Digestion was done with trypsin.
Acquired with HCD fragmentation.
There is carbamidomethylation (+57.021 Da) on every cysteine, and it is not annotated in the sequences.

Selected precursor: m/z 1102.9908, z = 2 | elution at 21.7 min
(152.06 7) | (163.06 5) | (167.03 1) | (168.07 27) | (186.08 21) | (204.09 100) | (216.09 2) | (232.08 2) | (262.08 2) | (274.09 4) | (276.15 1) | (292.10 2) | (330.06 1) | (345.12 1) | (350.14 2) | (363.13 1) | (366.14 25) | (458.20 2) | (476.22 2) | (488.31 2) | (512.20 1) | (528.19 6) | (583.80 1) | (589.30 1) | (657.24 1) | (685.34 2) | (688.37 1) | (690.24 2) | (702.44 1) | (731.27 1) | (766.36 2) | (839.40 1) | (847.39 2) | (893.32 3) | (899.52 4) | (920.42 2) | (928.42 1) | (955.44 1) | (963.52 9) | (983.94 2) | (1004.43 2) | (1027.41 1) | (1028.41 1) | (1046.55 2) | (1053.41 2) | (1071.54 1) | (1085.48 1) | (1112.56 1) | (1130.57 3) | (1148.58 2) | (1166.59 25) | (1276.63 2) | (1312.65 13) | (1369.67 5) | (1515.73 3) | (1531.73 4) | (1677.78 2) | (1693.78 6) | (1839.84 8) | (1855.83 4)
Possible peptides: {"NM[Oxidation]TLLVEK, glycosylated (about 1241 Da of glycan, composition uncertain)": "90%"}
Observed mass: 2203.967 Da
Fragment matches:
(152.06 7) unknown | (163.06 5) unknown | (167.03 1) unknown | (168.07 27) HexNAc-2H2O oxonium | (186.08 21) HexNAc-H2O oxonium | (204.09 100) HexNAc oxonium | (216.09 2) unknown | (232.08 2) unknown | (262.08 2) b2 | (274.09 4) unknown | (276.15 1) y2 | (292.10 2) unknown | (330.06 1) unknown | (345.12 1) b3-H2O | (350.14 2) unknown | (363.13 1) b3 | (366.14 25) HexHexNAc oxonium | (458.20 2) b4-H2O | (476.22 2) b4 | (488.31 2) y4 | (512.20 1) HexHexNAcFuc oxonium | (528.19 6) Hex2HexNAc oxonium | (583.80 1) Y1 2+ | (589.30 1) b5 | (657.24 1) unknown | (685.34 2) Y2 2+ | (688.37 1) b6 | (690.24 2) unknown | (702.44 1) y6 | (731.27 1) unknown | (766.36 2) Y3 2+ | (839.40 1) unknown | (847.39 2) Y4 2+ | (893.32 3) unknown | (899.52 4) unknown | (920.42 2) unknown | (928.42 1) Y5 2+ | (955.44 1) unknown | (963.52 9) Y0 | (983.94 2) unknown | (1004.43 2) unknown | (1027.41 1) unknown | (1028.41 1) unknown | (1046.55 2) unknown | (1053.41 2) unknown | (1071.54 1) unknown | (1085.48 1) unknown | (1112.56 1) unknown | (1130.57 3) unknown | (1148.58 2) unknown | (1166.59 25) Y1 | (1276.63 2) unknown | (1312.65 13) Y1+Fuc | (1369.67 5) Y2 | (1515.73 3) Y2+Fuc | (1531.73 4) Y3 | (1677.78 2) unknown | (1693.78 6) Y4 | (1839.84 8) unknown | (1855.83 4) Y5